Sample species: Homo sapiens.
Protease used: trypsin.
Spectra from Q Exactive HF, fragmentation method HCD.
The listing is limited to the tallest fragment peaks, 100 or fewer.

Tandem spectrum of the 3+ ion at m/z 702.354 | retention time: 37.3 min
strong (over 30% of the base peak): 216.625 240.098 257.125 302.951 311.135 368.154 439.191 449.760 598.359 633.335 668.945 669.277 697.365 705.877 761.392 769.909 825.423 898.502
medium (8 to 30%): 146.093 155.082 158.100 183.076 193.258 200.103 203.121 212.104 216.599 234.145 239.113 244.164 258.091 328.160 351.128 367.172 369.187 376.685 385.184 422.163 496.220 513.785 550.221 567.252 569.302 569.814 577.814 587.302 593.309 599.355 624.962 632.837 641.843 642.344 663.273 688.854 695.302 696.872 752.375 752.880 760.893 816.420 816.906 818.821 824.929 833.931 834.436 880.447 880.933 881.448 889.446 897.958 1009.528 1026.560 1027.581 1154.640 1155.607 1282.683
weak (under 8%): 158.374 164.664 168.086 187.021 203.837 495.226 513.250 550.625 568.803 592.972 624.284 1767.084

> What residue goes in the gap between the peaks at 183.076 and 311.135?
The separation is 128.059, consistent with glutamine (Q) at residue mass 128.059.

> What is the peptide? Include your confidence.
- [-17.0265]-QAQQQQQQQQGSRPPGLSK: 0.99

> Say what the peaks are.
311.14 = b3 | 761.39 = y14-NH3 2+ | 257.13 = internal QQ | 898.50 = y9 | 598.36 = y6 | 769.91 = y14 2+ | 825.42 = y15-NH3 2+ | 705.88 = y13 2+ | 697.37 = y13-NH3 2+ | 633.34 = y12-NH3 2+ | 439.19 = b4 | 449.76 = y9 2+ | 569.30 = y11-NH3 2+ | 824.93 = y15-H2O 2+ | 834.44 = y15 2+ isotope | 889.45 = y16-NH3 2+ | 642.34 = y12 2+ isotope | 641.84 = y12 2+ | 696.87 = y13-H2O 2+ | 234.15 = y2 | 1009.53 = y10-NH3 | 833.93 = y15 2+ | 328.16 = internal AQQ | 577.81 = y11 2+ | 183.08 = b2 | 1026.56 = y10 | 897.96 = y16 2+ | 760.89 = y14-H2O 2+ | 513.79 = y10 2+ | 567.25 = b5 | 155.08 = a2 | 632.84 = y12-H2O 2+ | 385.18 = internal QQQ | 200.10 = internal AQ | 1154.64 = y11 | 550.22 = b5-NH3 | 422.16 = b4-NH3 | 695.30 = b6 | 1282.68 = y12 | 568.80 = y11-H2O 2+

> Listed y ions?
y2, y6, y9, y10, y11, y12, y13, y14, y15 and y16.

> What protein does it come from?
MAX gene-associated protein (MGA, Q8IWI9), residues 972 to 990.